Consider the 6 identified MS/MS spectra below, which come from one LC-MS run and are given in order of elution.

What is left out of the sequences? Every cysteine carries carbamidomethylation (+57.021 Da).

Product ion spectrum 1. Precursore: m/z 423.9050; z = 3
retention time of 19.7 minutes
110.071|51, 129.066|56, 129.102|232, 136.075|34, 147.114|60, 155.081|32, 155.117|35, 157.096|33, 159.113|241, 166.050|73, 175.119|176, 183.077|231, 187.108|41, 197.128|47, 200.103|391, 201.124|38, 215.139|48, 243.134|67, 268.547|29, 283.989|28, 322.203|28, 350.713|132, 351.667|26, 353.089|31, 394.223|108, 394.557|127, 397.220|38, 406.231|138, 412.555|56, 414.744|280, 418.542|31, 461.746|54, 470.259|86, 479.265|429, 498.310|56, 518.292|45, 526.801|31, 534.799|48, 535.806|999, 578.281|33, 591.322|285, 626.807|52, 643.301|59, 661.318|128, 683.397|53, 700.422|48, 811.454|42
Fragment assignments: y_1 +R 175.119 | y_6++ 322.203 | y_7 +G 700.422 | y_7++ 350.713 | y_8++ +Q 414.744 | y_9++ +E 479.265 | y_10++ +L 535.806 | b_2 +AQ 200.103 | y_4-NH3 498.310 | y_7-NH3 683.397 | y_8-NH3 811.454 | y_8-NH3++ 406.231 | y_9-H2O++ 470.259 | y_10-H2O++ 526.801 | y_11-NH3++ 591.322 | b_2-NH3 183.077 | int(GA) 129.066 | int(LE-CO) 215.139 | int(LE) 243.134
Peptide candidates:
  AQLEQGGAALRR [99%]
PTMs: none
Error: -1.4 ppm
Protein's organism: Mus musculus
Neutral mass: 1268.693 Da

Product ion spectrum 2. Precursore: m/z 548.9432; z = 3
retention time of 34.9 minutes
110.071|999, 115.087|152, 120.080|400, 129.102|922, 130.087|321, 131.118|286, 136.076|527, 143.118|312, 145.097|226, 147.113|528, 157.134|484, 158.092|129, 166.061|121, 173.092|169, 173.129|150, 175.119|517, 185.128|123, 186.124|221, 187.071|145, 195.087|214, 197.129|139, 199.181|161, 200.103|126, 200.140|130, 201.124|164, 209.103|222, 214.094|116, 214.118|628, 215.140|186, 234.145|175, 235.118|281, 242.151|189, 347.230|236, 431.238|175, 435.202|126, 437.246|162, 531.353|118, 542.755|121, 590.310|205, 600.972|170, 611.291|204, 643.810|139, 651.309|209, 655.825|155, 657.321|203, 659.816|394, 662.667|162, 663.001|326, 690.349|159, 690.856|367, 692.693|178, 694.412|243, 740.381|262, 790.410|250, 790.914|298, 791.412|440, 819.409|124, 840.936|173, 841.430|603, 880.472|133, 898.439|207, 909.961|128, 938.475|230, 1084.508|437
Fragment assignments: y_1 +R 175.119 | y_4 +AQG 431.238 | y_8 898.439 | y_9 +W 1084.508 | y_9++ 542.755 | y_10++ +H 611.291 | y_11++ +P 659.816 | b_2 +VN 214.118 | y_1-NH3 158.092 | y_11-NH3++ 651.309 | a_2 186.124 | imm(H) 110.071
Peptide candidates:
  VNIPHWQMAHAQGR [99%]
PTMs: none
Error: -1.5 ppm
Neutral mass: 1643.808 Da

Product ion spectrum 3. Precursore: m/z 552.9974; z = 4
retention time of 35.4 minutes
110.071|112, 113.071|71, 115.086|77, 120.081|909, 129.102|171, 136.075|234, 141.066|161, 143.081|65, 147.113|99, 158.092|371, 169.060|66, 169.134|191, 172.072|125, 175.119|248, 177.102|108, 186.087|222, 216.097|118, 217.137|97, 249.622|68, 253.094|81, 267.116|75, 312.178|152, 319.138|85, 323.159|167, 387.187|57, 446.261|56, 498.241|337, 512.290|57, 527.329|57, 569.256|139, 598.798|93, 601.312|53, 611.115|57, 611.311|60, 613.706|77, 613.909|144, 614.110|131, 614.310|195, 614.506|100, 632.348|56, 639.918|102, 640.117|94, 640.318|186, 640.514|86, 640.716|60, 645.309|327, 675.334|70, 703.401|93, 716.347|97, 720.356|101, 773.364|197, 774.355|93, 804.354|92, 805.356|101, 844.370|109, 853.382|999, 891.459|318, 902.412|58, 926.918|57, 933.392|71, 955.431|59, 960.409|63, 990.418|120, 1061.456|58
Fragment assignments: y_1 +R 175.119 | y_2 +H 312.178 | y_4 +GE 498.241 | y_4++ 249.622 | y_5 +F 645.309 | y_5++ 323.159 | y_6 +A 716.347 | y_7 +G 773.364 | y_7++ 387.187 | y_8 +E 902.412 | y_14++ 853.382 | y_14+++ 569.256 | y_15++ +F 926.918 | y_16++ +G 955.431 | b_2 +NA 186.087 | y_14-H2O++ 844.370 | b_2-NH3 169.060 | a_2 158.092 | int(NG) 172.072 | int(NGF) 319.138 | int(PYREEE) 804.354 | imm(H) 110.071 | imm(F) 120.081 | imm(Y) 136.075
Peptide candidates:
  NANGFPYREEEEGAFGEHR [99%]
PTMs: none
Error: -0.7 ppm
Protein's organism: Mus musculus
Neutral mass: 2207.960 Da

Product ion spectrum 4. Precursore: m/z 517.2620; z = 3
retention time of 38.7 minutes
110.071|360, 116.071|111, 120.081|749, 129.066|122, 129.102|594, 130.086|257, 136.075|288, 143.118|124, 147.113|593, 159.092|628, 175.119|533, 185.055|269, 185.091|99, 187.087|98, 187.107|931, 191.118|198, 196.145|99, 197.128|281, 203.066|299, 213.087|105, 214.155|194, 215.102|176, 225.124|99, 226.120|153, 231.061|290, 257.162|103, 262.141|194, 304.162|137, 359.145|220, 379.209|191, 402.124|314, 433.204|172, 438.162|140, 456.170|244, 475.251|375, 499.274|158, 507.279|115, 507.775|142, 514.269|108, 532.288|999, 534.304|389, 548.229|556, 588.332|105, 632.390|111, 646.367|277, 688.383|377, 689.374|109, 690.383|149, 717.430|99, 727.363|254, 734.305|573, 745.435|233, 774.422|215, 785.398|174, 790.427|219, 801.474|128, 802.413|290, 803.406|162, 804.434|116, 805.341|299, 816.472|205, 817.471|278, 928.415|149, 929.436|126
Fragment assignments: y_1 +R 175.119 | y_2 +E 304.162 | y_3 +E 433.204 | y_4 +D 548.229 | y_5 +W 734.305 | y_6 +A 805.341 | b_3 +LQH 379.209 | b_6 +PLG 646.367 | b_7 +V 745.435 | b_8 +A 816.472 | y_5-NH3++ 359.145 | b_2-NH3 225.124 | a_2 214.155 | imm(H) 110.071 | imm(W) 159.092
Peptide candidates:
  LQHPLGVAWDEER [99%]
PTMs: none
Error: -2.8 ppm
Protein's organism: Mus musculus
Neutral mass: 1548.764 Da

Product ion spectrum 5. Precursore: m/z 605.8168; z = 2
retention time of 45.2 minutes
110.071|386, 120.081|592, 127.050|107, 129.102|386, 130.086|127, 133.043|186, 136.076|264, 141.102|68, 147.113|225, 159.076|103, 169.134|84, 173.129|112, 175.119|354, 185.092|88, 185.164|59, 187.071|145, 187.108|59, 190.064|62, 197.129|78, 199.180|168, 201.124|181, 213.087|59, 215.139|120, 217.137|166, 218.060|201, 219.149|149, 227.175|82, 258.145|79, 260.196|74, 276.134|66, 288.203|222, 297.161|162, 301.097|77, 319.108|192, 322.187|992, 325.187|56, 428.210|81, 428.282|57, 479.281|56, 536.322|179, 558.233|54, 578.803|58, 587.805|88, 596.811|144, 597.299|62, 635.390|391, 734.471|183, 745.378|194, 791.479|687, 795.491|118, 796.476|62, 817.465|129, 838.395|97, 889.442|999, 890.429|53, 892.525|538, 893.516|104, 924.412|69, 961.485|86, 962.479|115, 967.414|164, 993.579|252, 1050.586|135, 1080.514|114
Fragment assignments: y_1 +R 175.119 | y_2 +I 288.203 | y_4 +TF 536.322 | y_5 +V 635.390 | y_7 +GV 791.479 | y_8 +T 892.525 | y_9 +T 993.579 | y_10 +G 1050.586 | b_2 +CG 218.060 | b_3 +T 319.108 | b_3-H2O 301.097 | b_6-H2O 558.233 | a_1 133.043 | a_2 190.064 | precursor-H2O++ 596.811 | precursor-NH3++ 597.299 | int(TGV) 258.145 | imm(F) 120.081
Peptide candidates:
  CGTTGVVTFIR [99%]
PTMs: only the fixed ones
Error: +1.2 ppm
Neutral mass: 1209.619 Da

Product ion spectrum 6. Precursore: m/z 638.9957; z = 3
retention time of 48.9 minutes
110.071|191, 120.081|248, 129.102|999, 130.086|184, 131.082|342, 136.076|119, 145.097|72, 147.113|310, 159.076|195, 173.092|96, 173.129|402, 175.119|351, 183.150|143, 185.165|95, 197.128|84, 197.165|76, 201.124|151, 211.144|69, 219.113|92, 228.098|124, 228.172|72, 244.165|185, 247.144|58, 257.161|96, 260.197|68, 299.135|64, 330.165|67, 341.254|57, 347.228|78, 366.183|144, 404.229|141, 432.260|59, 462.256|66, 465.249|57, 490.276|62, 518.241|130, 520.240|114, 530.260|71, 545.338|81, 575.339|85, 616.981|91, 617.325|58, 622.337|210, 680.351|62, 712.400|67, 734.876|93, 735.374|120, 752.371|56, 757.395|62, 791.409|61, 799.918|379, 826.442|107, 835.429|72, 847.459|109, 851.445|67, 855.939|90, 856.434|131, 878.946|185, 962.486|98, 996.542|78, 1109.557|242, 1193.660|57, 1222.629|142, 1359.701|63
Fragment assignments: y_1 +R 175.119 | y_4 +VSA 432.260 | y_5 +L 545.338 | y_8 +SSQ 847.459 | y_9 +D 962.486 | y_10 +F 1109.557 | y_11 +L 1222.629 | y_12 +H 1359.701 | y_12++ 680.351 | y_15++ +PAA 799.918 | y_17++ +SA 878.946 | b_2 +SA 159.076 | b_17++ 835.429 | y_15-NH3++ 791.409 | y_16-H2O++ 826.442 | b_3-H2O 228.098 | b_4-H2O 299.135 | a_2 131.082 | int(PAAHL) 490.276 | imm(H) 110.071 | imm(F) 120.081
Peptide candidates:
  SASAPAAHLFDSSQLVSAR [99%]
PTMs: none
Error: +3.0 ppm
Protein's organism: Mus musculus
Neutral mass: 1913.965 Da

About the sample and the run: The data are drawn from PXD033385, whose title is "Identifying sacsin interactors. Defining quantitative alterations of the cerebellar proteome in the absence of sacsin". Species in the dataset: Homo sapiens and Mus musculus. Recorded for this sample: strain: C57BL/6; material: cerebellum; genotype: Sacs knockout; extract: whole tissue lysate (8 M urea); method: Orbitrap Exploris 480. Proteins were digested with trypsin. Fragmentation mode: HCD.